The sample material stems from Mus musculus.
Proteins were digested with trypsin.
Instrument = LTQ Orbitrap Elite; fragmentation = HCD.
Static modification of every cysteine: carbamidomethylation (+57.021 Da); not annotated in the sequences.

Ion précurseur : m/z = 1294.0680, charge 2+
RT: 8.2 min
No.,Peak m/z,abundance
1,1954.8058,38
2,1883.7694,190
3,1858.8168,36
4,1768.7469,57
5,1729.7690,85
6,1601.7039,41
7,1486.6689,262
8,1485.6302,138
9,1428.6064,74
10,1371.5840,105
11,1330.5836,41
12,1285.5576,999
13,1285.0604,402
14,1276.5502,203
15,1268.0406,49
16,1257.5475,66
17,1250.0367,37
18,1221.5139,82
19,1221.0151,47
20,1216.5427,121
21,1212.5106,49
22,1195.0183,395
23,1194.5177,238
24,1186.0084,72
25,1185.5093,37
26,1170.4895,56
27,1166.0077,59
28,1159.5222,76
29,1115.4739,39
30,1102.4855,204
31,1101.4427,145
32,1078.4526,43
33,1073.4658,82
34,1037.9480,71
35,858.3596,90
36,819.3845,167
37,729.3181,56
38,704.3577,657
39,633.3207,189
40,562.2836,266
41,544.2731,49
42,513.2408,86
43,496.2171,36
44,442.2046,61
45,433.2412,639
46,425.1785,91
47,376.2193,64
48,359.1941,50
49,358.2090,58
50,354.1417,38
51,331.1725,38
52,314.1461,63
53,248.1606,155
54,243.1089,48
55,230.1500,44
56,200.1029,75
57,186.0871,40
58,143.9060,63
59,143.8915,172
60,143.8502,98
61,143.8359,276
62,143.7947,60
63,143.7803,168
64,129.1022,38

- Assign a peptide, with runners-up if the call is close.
  AQGGQASEEGADRNGGPGEDAAEGQTK
ID confidence: 99%
Not ruled out: none found

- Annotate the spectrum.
  1285.5576 (p-NH3^2) | 704.3577 (y7) | 433.2412 (y4) | 1285.0604 (p-H2O^2) | 1195.0183 (y25^2 isotope) | 562.2836 (y5) | 1194.5177 (y25^2) | 1883.7694 (b20) | 633.3207 (y6) | 819.3845 (y8) | 248.1606 (y2) | 1101.4427 (b12) | 1485.6302 (b16) | 1216.5427 (y13) | 1371.5840 (b14) | 425.1785 (b5-NH3) | 858.3596 (b9) | 513.2408 (b6) | 1729.7690 (y18) | 1073.4658 (y22^2) | 1221.5139 (b26^2 isotope) | 1159.5222 (y12) | 200.1029 (b2) | 1428.6064 (b15) | 1186.0084 (y25-NH3^2) | 1037.9480 (y21^2) | 1257.5475 (b13) | 376.2193 (y3) | 314.1461 (b4) | 442.2046 (b5) | 1166.0077 (y24^2) | 358.2090 (y3-H2O) | 1768.7469 (b19) | 1170.4895 (b25^2) | 729.3181 (b8) | 359.1941 (y3-NH3) | 544.2731 (y5-H2O) | 1212.5106 (b26-NH3^2) | 243.1089 (int. QGG) | 1221.0151 (b26^2) | 230.1500 (y2-H2O) | 1330.5836 (y14) | 1601.7039 (y16) | 186.0871 (int. QG) | 129.1022 (y1-H2O) | 1954.8058 (b21) | 1250.0367 (y26-NH3^2) | 1185.5093 (y25-H2O^2) | 496.2171 (b6-NH3) | 1858.8168 (y19)

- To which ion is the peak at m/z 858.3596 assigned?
  m/z 858.3596 is labelled b9, which refers to the first 9 residues (AQGGQASEE), charge 1+.

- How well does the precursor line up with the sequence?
  We calculate m/z 1294.0662, so the error is +1.4 ppm.